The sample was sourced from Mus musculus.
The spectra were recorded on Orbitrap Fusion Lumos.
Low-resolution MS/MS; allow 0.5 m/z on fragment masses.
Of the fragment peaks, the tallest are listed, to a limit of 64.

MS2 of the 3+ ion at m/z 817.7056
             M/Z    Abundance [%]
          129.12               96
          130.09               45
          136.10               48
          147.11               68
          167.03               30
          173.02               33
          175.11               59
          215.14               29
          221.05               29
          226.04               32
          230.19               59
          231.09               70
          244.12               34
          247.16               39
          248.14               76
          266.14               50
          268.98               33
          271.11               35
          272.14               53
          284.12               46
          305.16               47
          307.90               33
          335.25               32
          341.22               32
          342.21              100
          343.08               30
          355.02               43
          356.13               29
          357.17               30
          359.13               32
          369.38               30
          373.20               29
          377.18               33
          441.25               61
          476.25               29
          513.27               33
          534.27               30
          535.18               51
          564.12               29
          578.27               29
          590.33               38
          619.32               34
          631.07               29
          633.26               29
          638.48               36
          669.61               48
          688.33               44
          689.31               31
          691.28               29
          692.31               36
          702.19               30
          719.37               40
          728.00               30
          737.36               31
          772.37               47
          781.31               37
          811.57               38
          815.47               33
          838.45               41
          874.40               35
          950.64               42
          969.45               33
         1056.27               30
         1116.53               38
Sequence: none found
Observed mass: 2450.095 Da